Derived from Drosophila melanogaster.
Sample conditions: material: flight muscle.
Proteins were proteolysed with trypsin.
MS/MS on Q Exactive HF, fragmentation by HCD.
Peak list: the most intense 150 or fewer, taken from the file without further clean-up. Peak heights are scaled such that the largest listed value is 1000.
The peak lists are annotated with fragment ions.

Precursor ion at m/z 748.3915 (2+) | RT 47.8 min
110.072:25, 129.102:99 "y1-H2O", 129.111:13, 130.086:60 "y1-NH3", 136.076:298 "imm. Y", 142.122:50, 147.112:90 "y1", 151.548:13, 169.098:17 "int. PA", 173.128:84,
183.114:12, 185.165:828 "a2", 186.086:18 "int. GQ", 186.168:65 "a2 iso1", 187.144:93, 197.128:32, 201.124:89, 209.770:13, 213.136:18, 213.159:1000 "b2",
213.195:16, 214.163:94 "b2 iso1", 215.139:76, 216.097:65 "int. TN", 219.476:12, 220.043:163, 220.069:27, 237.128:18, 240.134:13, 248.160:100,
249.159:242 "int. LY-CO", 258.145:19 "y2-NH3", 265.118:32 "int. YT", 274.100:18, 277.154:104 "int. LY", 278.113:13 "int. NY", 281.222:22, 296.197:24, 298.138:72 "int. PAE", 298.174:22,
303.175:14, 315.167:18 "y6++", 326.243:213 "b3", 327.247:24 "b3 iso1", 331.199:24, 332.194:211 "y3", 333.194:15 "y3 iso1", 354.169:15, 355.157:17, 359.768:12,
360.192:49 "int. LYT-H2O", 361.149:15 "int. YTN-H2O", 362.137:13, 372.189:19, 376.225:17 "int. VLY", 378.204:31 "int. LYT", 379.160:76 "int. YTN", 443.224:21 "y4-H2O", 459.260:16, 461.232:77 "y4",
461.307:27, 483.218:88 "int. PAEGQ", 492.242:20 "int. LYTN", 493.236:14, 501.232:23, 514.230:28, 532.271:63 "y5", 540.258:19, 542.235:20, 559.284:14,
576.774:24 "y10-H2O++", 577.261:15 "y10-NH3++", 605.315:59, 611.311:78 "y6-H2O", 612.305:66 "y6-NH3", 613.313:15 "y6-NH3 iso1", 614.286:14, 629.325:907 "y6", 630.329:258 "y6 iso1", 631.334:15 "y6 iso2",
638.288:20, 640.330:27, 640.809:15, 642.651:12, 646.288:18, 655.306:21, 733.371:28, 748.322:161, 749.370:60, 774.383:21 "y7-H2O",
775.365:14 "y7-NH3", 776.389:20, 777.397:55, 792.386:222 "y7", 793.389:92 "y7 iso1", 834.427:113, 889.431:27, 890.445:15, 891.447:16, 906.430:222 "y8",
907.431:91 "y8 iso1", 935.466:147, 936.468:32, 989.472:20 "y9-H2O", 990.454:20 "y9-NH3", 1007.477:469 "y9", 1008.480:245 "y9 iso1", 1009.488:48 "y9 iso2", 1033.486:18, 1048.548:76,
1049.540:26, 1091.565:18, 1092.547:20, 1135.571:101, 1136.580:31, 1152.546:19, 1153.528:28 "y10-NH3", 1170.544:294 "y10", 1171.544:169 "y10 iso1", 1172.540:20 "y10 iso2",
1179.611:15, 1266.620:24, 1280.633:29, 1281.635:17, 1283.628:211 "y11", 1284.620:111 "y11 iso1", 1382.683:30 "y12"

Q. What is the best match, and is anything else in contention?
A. IVLYTNYPAEGQK
Posterior probability: 0.99

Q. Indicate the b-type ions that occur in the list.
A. b2 and b3.

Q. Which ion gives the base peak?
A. The peak at m/z 213.159 is assigned to b2, which represents the first 2 residues (IV), charge 1+.

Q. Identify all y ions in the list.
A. y1, y3, y4, y5, y6, y7, y8, y9, y10, y11 and y12.